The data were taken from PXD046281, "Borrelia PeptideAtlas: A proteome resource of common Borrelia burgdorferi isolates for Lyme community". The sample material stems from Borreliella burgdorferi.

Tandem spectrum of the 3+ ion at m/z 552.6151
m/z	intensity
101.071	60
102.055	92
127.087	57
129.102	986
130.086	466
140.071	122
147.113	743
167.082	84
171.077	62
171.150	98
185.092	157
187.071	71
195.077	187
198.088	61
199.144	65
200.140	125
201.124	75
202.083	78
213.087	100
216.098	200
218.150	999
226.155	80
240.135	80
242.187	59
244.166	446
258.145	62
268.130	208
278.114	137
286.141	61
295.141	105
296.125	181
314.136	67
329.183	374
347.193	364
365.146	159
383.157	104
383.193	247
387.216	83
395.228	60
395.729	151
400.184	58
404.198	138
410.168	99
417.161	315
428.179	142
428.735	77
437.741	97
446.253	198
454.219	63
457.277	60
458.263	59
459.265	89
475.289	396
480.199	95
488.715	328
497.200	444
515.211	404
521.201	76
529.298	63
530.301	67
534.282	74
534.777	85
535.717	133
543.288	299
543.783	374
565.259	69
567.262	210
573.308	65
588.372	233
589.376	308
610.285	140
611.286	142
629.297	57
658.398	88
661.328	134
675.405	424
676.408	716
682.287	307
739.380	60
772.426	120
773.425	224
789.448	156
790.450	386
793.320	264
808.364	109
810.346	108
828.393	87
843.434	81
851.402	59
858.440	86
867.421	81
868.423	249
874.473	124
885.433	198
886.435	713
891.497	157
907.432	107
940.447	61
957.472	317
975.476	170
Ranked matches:
  QLSKQTSNT[Phospho]LKAEK	35%
  QLSKQT[Phospho]SNTLKAEK	35%
  QLSKQTS[Phospho]NTLKAEK	15%
  QLS[Phospho]KQTSNTLKAEK	10%
Positional isomers that this scan does not fully resolve.
Observed mass: 1654.823 Da
Peaks accounted for (top candidate): y1-H2O = 129.102, y1 = 147.113, y1-NH3 = 130.086, y4 = 475.289, b3 = 329.183, y3 = 347.193, y5 = 588.372, immonium E = 102.055, b7^2+ = 387.216, y2-H2O = 258.145, a1 = 101.071, b4 = 457.277, y4-NH3 = 458.263